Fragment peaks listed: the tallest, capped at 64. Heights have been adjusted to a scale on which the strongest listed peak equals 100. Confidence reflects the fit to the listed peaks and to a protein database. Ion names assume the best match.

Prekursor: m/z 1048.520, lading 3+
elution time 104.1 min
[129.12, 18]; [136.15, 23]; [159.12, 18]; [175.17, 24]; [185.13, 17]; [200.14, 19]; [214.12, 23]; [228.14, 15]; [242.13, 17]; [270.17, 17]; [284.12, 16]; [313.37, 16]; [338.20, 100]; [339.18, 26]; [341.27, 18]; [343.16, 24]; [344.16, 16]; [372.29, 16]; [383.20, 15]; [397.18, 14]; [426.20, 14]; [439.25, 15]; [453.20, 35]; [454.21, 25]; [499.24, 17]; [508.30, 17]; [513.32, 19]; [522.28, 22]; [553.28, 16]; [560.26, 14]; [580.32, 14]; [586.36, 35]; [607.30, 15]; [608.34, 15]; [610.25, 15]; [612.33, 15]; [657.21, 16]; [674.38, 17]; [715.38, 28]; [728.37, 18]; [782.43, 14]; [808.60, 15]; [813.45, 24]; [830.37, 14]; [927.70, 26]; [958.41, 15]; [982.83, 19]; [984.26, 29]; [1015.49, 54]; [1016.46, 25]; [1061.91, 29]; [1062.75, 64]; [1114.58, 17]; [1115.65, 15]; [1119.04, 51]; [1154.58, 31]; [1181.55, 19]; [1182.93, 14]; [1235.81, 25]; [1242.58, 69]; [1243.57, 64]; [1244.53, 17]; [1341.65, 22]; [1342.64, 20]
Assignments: y1 at 175.17 | y2 at 338.20 | y3 at 453.20 | y5 at 715.38 | y6 at 830.37 | y7 at 958.41 | y8 at 1015.49 | y8++ at 508.30 | y9 at 1114.58 | y11 at 1242.58 | y12 at 1341.65 | y18++ at 927.70 | y19++ at 984.26 | y21++ at 1061.91 | y22++ at 1119.04 | y23++ at 1154.58 | y24++ at 1235.81 | b3 at 214.12 | b8 at 674.38 | b6-NH3 at 439.25 | immonium Y at 136.15 | y8 isotope at 1016.46 | y9 isotope at 1115.65 | y11 isotope at 1243.57 | y12 isotope at 1342.64
Possible identities:
1. GGVAGNM[+15.9949]AYAIGVLGGDVALVGAVGKDFDDYR, 99%
Monoisotopic mass: 3142.5393 Da
Matched intensity: 52%
Bond coverage: 17 of 31
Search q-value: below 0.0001
Species: Mycolicibacterium smegmatis

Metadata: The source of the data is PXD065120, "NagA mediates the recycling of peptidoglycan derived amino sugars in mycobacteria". Biological source: Mycolicibacterium smegmatis. Sample details: material: whole cells; medium: Middlebrook 7H9; time: mid-exponential phase (OD600 0.8); genotype: nagA deletion mutant. Enzymatic digestion was performed using trypsin. Which instrument? Orbitrap Fusion. Fragments were measured at unit resolution, so match them within 0.5 m/z.